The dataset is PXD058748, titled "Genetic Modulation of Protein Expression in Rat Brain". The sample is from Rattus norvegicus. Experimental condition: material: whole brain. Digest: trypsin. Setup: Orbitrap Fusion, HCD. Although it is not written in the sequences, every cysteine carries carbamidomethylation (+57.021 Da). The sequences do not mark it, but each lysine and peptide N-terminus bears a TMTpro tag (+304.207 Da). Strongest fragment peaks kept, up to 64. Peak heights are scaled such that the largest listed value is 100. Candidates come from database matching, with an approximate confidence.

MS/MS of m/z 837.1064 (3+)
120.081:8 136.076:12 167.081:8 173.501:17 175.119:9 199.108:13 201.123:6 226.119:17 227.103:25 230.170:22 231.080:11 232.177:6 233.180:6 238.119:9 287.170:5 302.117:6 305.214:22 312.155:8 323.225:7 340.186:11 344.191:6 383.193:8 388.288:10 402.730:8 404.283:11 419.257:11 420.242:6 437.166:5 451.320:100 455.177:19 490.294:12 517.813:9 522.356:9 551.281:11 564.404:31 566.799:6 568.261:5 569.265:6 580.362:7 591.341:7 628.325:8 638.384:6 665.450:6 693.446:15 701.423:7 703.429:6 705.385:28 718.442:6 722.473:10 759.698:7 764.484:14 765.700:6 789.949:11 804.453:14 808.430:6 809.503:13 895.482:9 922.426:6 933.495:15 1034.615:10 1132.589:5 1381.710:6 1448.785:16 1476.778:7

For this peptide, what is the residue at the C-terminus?
Lysine, written K.

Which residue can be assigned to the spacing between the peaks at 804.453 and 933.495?
The two peaks differ by 129.042; this matches glutamate (E), residue mass 129.043.

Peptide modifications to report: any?
The answer is yes: oxidation on M10 and oxidation on M12.

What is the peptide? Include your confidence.
* NATNVEQAFM(+15.99)TM(+15.99)AAEIK | 90%

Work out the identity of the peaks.
y1 at 451.320, y2 at 564.404, y3 at 693.446, y4 at 764.484, b1 at 419.257, b2 at 490.294, b3 at 591.341, b4 at 705.385, b5 at 804.453, b6 at 933.495, b8 at 1132.589, imm(F) at 120.081, intact tag at 305.214

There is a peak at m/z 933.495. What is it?
The identity of the m/z 933.495 peak is b6: the first 6 residues (NATNVE), charge 1+.

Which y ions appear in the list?
y1, y2, y3 and y4.

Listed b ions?
b1, b2, b3, b4, b5, b6 and b8.